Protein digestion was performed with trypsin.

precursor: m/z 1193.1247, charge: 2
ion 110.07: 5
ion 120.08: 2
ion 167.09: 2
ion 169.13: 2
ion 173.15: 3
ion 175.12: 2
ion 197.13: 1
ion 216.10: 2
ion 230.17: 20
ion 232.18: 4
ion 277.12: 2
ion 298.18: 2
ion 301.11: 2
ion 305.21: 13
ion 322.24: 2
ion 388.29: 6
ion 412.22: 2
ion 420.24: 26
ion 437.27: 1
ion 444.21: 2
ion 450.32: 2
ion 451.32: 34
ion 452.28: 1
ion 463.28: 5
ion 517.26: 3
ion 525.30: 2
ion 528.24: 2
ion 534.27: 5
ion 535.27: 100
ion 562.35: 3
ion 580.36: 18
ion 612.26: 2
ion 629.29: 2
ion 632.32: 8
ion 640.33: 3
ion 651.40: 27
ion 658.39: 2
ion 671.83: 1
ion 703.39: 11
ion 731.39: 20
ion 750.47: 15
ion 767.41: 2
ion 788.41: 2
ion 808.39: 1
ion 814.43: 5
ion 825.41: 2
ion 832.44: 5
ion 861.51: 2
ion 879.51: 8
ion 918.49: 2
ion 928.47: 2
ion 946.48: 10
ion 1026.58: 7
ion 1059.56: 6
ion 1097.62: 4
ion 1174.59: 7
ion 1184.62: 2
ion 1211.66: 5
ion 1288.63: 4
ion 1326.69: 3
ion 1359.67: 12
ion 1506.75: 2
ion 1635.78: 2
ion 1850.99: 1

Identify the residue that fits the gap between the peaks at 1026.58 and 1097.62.
The interval measures 71.04 and matches alanine (A), residue mass 71.04.

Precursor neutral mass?
2384.235 Da. Working: subtract the proton mass 1.00728 from the m/z, then multiply by 2.

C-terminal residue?
K (lysine).

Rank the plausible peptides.
(tmtpro)-DDPVTNLN(deam)NAFEVAEK(tmtpro) 0.99

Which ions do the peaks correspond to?
ion	m/z
y1 +K(tmtpro)	451.32
y2 +E	580.36
y3 +A	651.40
y4 +V	750.47
y5 +E	879.51
y6 +F	1026.58
y7 +A	1097.62
y8 +N	1211.66
y9 +N(deam)	1326.69
y14	1850.99
b1 +(tmtpro)-D	420.24
b2 +D	535.27
b3 +P	632.32
b4 +V	731.39
b5 +T	832.44
b6 +N	946.48
b7 +L	1059.56
b8 +N(deam)	1174.59
b9 +N	1288.63
b10 +A	1359.67
b11 +F	1506.75
b12 +E	1635.78
y2-18	562.35
y5-18	861.51
b2-18	517.26
b5-18	814.43
b6-18	928.47
a4	703.39
a6	918.49
prec-17(2+)	1184.62
int PV-28	169.13
int PV	197.13
int TN	216.10
int FE	277.12
int PVT	298.18
int N(deam)NA	301.11
int PVTN	412.22
int TNLN(deam)	444.21
int PVTNL	525.30
int PVTNLN(deam)	640.33
F immonium	120.08
cleaved tag	305.21

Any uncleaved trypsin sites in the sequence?
No.

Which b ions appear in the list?
b1, b2, b3, b4, b5, b6, b7, b8, b9, b10, b11 and b12.

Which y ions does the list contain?
y1, y2, y3, y4, y5, y6, y7, y8, y9 and y14.

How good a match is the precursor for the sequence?
The m/z calculates to 1193.1251, so the error is -0.3 ppm.